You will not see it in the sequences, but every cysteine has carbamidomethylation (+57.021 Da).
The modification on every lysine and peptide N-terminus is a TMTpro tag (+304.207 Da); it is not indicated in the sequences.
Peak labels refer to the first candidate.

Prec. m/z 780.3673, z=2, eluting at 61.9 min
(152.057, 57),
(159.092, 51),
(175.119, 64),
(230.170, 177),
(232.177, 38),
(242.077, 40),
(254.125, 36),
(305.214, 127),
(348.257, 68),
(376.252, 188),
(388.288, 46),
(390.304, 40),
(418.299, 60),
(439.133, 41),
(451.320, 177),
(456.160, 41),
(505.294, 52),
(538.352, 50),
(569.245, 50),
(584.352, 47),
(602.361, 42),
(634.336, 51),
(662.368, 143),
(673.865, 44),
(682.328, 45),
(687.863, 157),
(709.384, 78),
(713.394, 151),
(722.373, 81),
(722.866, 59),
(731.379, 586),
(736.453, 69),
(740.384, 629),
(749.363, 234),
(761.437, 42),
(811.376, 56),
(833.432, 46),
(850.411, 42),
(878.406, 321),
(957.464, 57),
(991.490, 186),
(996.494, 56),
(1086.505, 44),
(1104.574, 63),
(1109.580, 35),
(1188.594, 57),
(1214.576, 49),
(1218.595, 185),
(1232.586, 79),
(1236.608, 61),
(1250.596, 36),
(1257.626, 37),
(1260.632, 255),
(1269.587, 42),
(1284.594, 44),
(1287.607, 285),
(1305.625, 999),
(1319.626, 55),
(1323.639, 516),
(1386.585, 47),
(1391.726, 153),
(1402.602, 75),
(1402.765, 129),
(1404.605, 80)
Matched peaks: 456.16 = y3, 569.25 = y4, 682.33 = y5, 811.38 = y6, 376.25 = b1, 505.29 = b2, 634.34 = b3, 749.36 = b4, 878.41 = b5, 991.49 = b6, 1104.57 = b7, 687.86 = b9++, 439.13 = y3-NH3, 584.35 = y5-H3PO4, 713.39 = y6-H3PO4, 957.46 = y8-H3PO4, 1086.51 = y9-H3PO4, 348.26 = a1, 850.41 = a5, 731.38 = precursor-H3PO4++, 305.21 = tag ion
Peptide: AEEDEILNRS(+79.97), confident
Calculated mass: 1558.7201 Da | Precursor error: -0.0 ppm | Explained intensity: 33% | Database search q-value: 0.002 | Organism: Mus musculus | Observed mass: 1558.720 Da | Order taken from the database: N8-R9

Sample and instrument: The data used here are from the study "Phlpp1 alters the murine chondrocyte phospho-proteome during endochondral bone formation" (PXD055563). Sample source (organism): Mus musculus. Recorded for this sample: material: chondrocytes; extract: phosphopeptide enriched (Fe-NTA); fraction: 10. Digestion enzyme: trypsin. Data acquired on Orbitrap Fusion Lumos.